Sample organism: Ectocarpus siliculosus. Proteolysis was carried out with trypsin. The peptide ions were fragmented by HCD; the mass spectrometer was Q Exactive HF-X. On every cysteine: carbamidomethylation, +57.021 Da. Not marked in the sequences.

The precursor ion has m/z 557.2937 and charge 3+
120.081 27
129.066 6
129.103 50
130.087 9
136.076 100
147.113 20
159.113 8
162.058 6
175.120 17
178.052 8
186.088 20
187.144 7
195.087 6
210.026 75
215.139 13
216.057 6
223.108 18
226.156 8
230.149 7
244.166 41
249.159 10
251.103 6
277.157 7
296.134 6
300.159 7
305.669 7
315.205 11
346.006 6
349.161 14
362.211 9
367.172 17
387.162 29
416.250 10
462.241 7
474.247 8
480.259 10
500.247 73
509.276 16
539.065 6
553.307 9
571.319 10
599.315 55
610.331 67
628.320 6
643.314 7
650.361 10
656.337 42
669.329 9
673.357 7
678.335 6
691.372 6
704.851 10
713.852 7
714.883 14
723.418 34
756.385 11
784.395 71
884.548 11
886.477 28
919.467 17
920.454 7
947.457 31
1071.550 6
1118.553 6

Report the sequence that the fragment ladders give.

The precursor ion at m/z 557.2937 carries charge 3+, so its neutral mass is 1668.859 Da.

The y series goes from the C-terminus, and its starting value is water plus a proton (19.018):
y1 147.113: +128.095 = K
y2 244.166: +97.053 = P
y3 315.205: +71.039 = A
y4 416.250: +101.045 = T
y5 553.307: +137.057 = H
y6 610.331: +57.024 = G
y7 723.418: +113.087 = L/I
y8 886.477: +163.059 = Y
y10 1071.550: +185.073 = a mass that would fit A + N, or G + Q
How far from the last y ion to MH+? 598.32 = an unread stretch

b ladder as read from the N-terminus, with a proton (1.007) as the base:
b(n) 387.162: +386.155 = an unread stretch
b(n) 500.247: +113.085 = L/I
b(n) 599.315: +99.068 = V
b(n) 656.337: +57.022 = G
b(n) 784.395: +128.058 = Q
b(n) 947.457: +163.062 = Y

These steps get as far as {386.155}LVGQYLGHTAPK, leaving the gaps open. L stands for leucine or isoleucine, which have the same mass.

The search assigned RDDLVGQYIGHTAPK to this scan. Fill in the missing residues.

RDD accounts for the 386.155 gap (calc. 386.155).
Total: 1668.858 Da calculated, 1668.859 Da from the precursor.

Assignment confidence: very strong
Assignments:
147.113	y1
244.166	y2
315.205	y3
416.250	y4
553.307	y5
277.157	y5++
610.331	y6
305.669	y6++
723.418	y7
362.211	y7++
886.477	y8
1071.550	y10
387.162	b3
500.247	b4
599.315	b5
300.159	b5++
656.337	b6
784.395	b7
947.457	b8
678.335	b12++
713.852	b13++
129.103	y1-H2O
130.087	y1-NH3
226.156	y2-H2O
669.329	b12-H2O++
704.851	b13-H2O++
571.319	a5
919.467	a8
186.088	internal GQ
195.087	internal GH
296.134	internal GHT
367.172	internal GHTA
136.076	Imm-Y